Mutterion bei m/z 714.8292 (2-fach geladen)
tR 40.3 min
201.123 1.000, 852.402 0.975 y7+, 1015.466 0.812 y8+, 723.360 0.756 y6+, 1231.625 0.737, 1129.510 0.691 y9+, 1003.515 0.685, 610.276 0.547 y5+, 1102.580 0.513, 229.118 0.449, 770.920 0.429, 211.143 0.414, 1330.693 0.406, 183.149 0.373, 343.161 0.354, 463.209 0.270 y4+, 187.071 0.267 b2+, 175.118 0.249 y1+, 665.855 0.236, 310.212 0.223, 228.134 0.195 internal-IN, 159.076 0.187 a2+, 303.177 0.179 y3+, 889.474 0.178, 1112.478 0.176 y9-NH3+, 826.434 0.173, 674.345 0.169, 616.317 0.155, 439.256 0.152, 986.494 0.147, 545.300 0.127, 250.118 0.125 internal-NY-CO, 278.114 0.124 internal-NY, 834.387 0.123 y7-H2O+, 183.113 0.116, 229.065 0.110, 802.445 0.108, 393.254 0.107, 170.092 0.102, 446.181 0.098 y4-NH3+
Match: GEINYELFC[Carbamidomethyl]GAR 0.99
Calculated mass: 1427.6503 Da
Precursor error: -4.5 ppm
Share of listed intensity explained: 44%
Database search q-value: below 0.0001
Source protein: Adenylyltransferase and sulfurtransferase UBA4 (UBA4, P38820)
Residues: 303-314
Residues whose order the peaks leave open: G1-E2, G10-A11

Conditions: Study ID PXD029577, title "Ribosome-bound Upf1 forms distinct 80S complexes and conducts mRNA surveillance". Organism: Saccharomyces cerevisiae. The study asks when and how the nonsense-mediated mRNA decay factors Upf1, Upf2 and Upf3 associate with ribosomes in yeast. FLAG-tagged wild-type and mutant Upf proteins were immunopurified with their bound ribosomes, and the input and immunopurified ribosome fractions were analysed by mass spectrometry. Biological triplicates of each strain were measured in technical triplicate. Sample conditions: method: Orbitrap Fusion Lumos, C-terminal FLAG tag dataset. The protease here was trypsin.